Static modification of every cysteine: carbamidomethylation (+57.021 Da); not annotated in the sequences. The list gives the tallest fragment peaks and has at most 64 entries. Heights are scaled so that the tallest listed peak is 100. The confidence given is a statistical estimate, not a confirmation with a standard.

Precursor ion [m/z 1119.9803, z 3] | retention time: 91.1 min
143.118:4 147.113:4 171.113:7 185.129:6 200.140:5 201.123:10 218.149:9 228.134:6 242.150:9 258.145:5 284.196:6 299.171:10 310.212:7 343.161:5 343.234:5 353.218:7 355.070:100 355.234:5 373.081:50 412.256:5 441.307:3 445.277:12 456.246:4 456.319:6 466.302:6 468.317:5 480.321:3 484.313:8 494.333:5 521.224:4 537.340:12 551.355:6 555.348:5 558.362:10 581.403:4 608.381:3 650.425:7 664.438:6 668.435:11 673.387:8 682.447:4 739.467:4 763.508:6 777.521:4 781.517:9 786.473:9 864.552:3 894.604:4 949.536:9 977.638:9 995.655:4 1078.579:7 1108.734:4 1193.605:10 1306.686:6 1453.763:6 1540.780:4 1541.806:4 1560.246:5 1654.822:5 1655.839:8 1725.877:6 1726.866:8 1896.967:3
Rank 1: LSLGILALLTLLGALGIANSFLDEYLDLNIAK (prob. 95%)
Modifications: none
Error: -0.6 ppm
Intensity explained: 51%
Protein's organism: Homo sapiens
Precursor neutral mass: 3356.919 Da
Matched peaks: 147.113 = y1; 218.149 = y2; 445.277 = y4; 558.362 = y5; 673.387 = y6; 786.473 = y7; 949.536 = y8; 1078.579 = y9; 1193.605 = y10; 1306.686 = y11; 1453.763 = y12; 1540.780 = y13; 1654.822 = y14; 1725.877 = y15; 201.123 = b2; 484.313 = b5; 668.435 = b7; 781.517 = b8; 894.604 = b9; 995.655 = b10; 1108.734 = b11; 200.140 = y2-H2O; 353.218 = b4-H2O; 466.302 = b5-H2O; 650.425 = b7-H2O; 763.508 = b8-H2O; 977.638 = b10-H2O; 456.319 = a5; 242.150 = internal LGA; 258.145 = internal SLG; 284.196 = internal LGI; 299.171 = internal IAN; 343.161 = internal DLN; 355.234 = internal GILA; 412.256 = internal LNIA; 441.307 = internal LLTL; 456.246 = internal LDLN; 521.224 = internal LDEY; 1655.839 = y14+i; 1726.866 = y15+i

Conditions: Source species: Homo sapiens. Digest: trypsin. Fragmentation used: HCD.